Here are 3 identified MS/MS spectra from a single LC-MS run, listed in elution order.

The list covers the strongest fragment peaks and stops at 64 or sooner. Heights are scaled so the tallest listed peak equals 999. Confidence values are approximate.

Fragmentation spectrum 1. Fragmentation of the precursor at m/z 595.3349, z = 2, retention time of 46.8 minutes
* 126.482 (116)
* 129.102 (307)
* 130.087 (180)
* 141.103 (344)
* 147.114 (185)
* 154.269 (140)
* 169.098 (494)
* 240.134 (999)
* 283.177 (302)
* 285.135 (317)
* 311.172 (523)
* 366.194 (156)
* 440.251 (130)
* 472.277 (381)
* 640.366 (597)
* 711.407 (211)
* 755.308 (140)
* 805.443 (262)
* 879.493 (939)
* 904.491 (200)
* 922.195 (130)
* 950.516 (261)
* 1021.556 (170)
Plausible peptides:
1) APAAPAAPAPVEK, 99%
Intensity explained: 80% | Backbone bonds with an ion: 7 of 12 | Residues the ladder does not order: A1-P2, P5-A6, P8-A9, P10-E12
Ions assigned: 240.134 b3, 879.493 y9, 640.366 y6, 311.172 b4, 169.098 b2, 472.277 y4, 141.103 a2, 129.102 y1-18, 283.177 a4, 950.516 y10, 711.407 y7, 147.114 y1, 130.087 y1-17, 1021.556 y11, 440.251 y9^2

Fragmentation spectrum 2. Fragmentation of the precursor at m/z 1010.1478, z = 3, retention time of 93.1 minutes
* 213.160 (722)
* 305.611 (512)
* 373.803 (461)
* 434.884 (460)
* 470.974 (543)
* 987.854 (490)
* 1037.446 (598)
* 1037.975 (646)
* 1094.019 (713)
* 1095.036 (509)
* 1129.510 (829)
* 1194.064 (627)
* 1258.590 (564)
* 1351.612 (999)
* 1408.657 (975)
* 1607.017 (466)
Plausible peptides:
1) VLLGEEEALEDDSESRSDVSSSAFAASVK with an M+1 precursor, 90%
Intensity explained: 50% | Backbone bonds with an ion: 7 of 28 | Residues the ladder does not order: V1-L2, G4-E5, E10-K29
Ions assigned: 1351.612 y26^2, 1129.510 y22^2, 213.160 b2, 1094.019 y21^2, 1194.064 y23^2, 1037.446 y20^2, 1258.590 y24^2

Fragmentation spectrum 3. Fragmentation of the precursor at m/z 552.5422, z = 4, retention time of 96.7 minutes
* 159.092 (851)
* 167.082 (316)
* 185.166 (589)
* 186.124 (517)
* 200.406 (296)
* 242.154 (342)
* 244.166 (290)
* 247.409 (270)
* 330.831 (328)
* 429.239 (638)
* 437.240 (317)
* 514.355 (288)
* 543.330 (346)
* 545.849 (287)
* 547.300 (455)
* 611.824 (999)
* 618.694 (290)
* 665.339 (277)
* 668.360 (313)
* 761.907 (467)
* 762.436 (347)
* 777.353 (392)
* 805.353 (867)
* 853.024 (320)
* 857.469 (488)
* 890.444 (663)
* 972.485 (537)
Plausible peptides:
1) ETLQNVWIHLDGPGVM[+15.9949]RPK with an M+1 precursor, 90%
Intensity explained: 38% | Backbone bonds with an ion: 6 of 18 | Residues the ladder does not order: E1-W7, H9-L10, G12-V15, M16-R17, P18-K19
Ions assigned: 611.824 y11^2, 159.092 immonium W, 429.239 y8^2, 972.485 y9, 857.469 y8, 547.300 y4, 668.360 y12^2, 244.166 y2

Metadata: The origin of the sample is Mus musculus. Proteins were subjected to digestion with trypsin. The peptide ions were fragmented by HCD; the mass spectrometer was Orbitrap Exploris 480.